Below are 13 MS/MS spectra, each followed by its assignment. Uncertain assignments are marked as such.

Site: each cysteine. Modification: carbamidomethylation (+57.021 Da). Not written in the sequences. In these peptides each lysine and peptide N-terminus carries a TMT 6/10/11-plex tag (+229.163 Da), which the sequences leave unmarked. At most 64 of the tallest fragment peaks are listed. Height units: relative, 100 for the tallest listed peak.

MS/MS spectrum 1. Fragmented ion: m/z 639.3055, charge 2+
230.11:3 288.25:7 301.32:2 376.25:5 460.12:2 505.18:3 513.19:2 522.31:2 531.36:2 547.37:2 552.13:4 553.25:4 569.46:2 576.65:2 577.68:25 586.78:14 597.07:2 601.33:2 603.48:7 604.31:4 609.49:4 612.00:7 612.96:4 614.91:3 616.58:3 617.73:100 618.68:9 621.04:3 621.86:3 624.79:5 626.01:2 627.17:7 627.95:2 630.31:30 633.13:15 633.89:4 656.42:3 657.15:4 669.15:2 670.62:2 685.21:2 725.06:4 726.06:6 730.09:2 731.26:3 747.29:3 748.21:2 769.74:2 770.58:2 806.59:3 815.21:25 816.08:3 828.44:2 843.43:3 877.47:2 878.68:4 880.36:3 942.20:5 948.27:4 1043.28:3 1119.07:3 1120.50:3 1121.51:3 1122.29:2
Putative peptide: no reliable match

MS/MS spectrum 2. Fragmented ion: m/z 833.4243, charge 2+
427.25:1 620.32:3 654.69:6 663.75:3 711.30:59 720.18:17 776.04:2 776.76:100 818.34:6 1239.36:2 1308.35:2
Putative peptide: no reliable match

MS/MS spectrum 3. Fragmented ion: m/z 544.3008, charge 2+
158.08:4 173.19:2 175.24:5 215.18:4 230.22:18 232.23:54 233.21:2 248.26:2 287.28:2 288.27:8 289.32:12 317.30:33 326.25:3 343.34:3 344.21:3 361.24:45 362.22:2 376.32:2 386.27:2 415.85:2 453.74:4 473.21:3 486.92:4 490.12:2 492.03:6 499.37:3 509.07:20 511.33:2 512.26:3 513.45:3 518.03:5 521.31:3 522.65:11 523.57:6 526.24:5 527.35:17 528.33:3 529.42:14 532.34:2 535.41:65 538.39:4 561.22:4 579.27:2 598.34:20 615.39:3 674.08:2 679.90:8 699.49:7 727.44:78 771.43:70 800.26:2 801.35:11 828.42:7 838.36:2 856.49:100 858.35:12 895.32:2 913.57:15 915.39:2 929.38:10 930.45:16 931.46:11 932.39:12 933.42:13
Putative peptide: SPLAEEGR
Certainty: confident, 98%
Mods: only the fixed ones; Elemental formula: C43[13C]4H79N12[15N]O16; Cleavages seen: 6 of 7
Identified fragments: y1 +R at 175.24, y2 +G at 232.23, y3 +E at 361.24, y5 +AE at 561.22, y7 +PL at 771.43, b1 +S at 317.30, b3 +PL at 527.35, b4 +A at 598.34, b5 +E at 727.44, b6 +E at 856.49, b7 +G at 913.57, y1-17 at 158.08, y2-17 at 215.18, y3-17 at 344.21, y4-17 at 473.21, a1 at 289.32, a3 at 499.37, a5 at 699.49, p-18^2+ at 535.41, y3 13C at 362.22, b3 13C at 528.33

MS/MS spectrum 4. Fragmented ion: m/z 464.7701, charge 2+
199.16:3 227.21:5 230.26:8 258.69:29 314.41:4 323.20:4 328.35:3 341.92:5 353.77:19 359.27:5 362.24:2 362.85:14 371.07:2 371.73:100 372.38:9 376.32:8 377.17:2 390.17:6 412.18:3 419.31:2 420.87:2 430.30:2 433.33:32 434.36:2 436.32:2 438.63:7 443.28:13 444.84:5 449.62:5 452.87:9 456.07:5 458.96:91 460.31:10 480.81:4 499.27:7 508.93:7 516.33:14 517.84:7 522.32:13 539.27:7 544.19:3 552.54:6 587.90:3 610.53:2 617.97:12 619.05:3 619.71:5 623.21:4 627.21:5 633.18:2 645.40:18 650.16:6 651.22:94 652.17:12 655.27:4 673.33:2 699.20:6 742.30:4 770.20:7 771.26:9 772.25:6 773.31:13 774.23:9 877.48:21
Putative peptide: no confident match

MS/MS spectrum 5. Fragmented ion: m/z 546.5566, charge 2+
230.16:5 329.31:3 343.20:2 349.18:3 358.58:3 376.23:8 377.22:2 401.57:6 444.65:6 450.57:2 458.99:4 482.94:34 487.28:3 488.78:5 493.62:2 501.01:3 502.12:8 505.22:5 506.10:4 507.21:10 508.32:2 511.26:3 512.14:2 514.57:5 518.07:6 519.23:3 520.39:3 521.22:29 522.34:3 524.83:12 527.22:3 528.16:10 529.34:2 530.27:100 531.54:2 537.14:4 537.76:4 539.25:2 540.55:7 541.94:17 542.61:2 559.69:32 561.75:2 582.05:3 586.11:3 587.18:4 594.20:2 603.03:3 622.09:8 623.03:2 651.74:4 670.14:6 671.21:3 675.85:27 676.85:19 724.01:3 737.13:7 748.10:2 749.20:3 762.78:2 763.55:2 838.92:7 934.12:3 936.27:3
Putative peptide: none found

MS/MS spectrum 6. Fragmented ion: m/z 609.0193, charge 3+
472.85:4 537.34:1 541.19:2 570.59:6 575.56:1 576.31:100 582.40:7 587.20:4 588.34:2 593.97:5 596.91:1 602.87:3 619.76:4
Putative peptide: ELS(ph)IEKPNK
Certainty: leaning, 80%
Could also be: another sequence or form [doubtful, 20%]
Identified fragments: y4^2+ at 472.85, y6^2+ +IE at 593.97, p-98^3+ at 576.31

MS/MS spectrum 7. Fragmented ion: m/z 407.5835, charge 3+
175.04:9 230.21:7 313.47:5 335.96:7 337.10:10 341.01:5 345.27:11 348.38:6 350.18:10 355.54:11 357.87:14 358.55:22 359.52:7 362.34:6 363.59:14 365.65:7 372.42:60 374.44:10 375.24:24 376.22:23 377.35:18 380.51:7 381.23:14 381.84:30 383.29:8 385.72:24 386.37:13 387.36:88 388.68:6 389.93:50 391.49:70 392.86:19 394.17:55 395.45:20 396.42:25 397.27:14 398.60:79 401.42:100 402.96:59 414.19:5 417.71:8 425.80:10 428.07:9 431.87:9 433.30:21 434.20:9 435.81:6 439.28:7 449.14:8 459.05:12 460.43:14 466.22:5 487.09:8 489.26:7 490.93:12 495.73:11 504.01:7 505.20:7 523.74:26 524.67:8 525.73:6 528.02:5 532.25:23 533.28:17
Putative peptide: unknown

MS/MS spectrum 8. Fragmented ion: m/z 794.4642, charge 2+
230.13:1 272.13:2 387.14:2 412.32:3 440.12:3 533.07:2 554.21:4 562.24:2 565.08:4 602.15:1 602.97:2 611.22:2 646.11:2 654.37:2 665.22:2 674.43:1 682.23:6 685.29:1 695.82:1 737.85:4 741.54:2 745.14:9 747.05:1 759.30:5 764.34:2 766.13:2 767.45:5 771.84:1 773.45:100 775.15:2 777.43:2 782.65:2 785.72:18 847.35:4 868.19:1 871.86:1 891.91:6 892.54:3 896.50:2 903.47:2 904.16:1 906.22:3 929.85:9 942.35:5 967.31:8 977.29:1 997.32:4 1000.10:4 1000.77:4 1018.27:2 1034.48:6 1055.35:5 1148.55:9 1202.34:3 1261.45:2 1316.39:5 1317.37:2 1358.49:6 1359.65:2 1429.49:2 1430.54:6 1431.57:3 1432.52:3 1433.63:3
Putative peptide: PINGAIFIFNPR
Certainty: fairly confident, 90%
Mods: only the fixed ones; Elemental formula: C73[13C]4H119N18[15N]O17; Cleavages seen: 8 of 11
Identified fragments: y4 at 533.07, y5 +I at 646.11, y7 +IF at 906.22, y9 +GA at 1034.48, y10 +N at 1148.55, y11 +I at 1261.45, b2 +PI at 440.12, b3 +N at 554.21, b5 +GA at 682.23, b7 +IF at 942.35, b8 +I at 1055.35, b9 +F at 1202.34, b10 +N at 1316.39, b6-18 at 777.43, a2 at 412.32, b10 13C at 1317.37

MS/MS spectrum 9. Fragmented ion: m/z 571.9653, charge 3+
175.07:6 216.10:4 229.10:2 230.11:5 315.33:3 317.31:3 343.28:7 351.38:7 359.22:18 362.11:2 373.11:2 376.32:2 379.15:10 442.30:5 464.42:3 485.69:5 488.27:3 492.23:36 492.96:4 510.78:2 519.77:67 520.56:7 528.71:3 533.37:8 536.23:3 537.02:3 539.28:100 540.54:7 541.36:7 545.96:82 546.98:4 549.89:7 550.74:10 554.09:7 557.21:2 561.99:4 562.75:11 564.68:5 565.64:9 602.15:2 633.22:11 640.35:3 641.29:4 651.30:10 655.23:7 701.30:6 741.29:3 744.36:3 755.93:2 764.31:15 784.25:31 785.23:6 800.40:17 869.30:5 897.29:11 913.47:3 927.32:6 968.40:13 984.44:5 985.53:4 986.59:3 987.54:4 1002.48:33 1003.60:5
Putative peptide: LTYHGLS(ph)PCK
Certainty: leaning, 70%
Could also be: another sequence or form [doubtful, 30%]
Identified fragments: y1 +K at 376.32, y2 +C at 536.23, y3 +P at 633.22, y4 +S(ph) at 800.40, y5 +L at 913.47, b1 +L at 343.28, b4 +TYH at 744.36, y1-17 at 359.22, b7-98^2+ at 492.23, a1 at 315.33, p-98^3+ at 539.28

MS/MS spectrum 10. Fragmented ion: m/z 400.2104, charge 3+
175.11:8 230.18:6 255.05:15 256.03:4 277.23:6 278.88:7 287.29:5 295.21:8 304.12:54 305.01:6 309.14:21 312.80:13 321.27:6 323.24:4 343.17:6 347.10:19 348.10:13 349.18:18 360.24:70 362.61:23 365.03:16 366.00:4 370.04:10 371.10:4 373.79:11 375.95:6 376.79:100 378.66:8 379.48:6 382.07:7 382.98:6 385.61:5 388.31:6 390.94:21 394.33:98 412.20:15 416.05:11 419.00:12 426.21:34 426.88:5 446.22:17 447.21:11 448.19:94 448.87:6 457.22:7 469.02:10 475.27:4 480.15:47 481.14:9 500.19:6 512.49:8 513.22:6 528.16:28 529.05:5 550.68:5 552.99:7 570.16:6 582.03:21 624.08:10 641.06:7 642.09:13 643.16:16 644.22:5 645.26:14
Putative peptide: LHHYDER
Certainty: fairly confident, 85%
Could also be: another sequence or form [doubtful, 15%]
Mods: only the fixed ones; Elemental formula: C50[13C]4H80N15[15N]O15; Cleavages seen: 6 of 6
Identified fragments: y1 +R at 175.11, y2 +E at 304.12, y3 +D at 419.00, y4 +Y at 582.03, y5^2+ +H at 360.24, b1 +L at 343.17, b2 +H at 480.15, b3^2+ +H at 309.14, b4^2+ +Y at 390.94, b5^2+ +D at 448.19, p-18^3+ at 394.33, b2 13C at 481.14

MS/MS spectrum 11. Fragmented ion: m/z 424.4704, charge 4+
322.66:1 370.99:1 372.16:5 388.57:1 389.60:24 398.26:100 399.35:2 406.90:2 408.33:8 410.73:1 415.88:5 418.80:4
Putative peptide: none found

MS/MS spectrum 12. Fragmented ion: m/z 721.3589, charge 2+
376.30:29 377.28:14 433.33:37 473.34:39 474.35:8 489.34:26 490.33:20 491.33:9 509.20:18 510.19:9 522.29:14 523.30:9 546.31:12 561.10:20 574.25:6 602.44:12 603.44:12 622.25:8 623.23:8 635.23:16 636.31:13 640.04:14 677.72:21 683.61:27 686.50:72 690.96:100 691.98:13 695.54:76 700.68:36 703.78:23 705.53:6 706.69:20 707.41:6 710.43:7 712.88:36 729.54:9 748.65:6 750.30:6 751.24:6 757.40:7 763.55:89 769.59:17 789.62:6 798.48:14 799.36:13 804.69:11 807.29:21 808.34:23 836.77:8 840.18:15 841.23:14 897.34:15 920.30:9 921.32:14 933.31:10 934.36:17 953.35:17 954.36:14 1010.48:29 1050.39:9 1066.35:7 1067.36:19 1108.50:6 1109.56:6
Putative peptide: unassigned

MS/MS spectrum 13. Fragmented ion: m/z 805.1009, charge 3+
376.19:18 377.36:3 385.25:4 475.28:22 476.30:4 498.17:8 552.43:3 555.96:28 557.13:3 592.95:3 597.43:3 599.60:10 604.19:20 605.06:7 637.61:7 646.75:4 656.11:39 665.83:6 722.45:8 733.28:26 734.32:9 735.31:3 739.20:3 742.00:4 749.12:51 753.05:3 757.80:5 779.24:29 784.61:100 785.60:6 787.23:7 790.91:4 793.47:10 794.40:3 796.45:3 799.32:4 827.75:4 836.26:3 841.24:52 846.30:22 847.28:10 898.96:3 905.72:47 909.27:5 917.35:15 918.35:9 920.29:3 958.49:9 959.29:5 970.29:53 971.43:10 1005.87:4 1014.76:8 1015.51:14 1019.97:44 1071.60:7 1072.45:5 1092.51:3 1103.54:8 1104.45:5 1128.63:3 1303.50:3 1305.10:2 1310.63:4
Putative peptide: DLHFPESFAGIACAAVLLPR
Certainty: leaning, 65%
Could also be: another sequence or form [doubtful, 35%]
Identified fragments: y3 +LPR at 385.25, y5 +VL at 597.43, y9 at 970.29, b10^2+ at 665.83, b12^2+ +IA at 757.80, b16^2+ at 958.49, b17^2+ +L at 1015.51, b18^2+ +L at 1071.60, b12-18^2+ at 749.12, b11^2+ or y7-17 at 722.45, y9 13C at 971.43

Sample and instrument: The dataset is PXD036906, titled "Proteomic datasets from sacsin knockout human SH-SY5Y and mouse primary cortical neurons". The sample was obtained from Mus musculus. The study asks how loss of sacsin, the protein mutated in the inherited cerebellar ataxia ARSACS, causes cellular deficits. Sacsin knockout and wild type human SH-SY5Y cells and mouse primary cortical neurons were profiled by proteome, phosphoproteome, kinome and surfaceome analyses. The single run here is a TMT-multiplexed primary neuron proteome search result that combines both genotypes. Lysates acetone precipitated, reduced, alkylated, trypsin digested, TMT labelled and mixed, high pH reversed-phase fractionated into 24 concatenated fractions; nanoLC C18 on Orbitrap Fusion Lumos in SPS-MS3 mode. Proteolysis: trypsin. Fragmentation was carried out by CID. Fragment masses are of low resolution, good to about 0.5 m/z.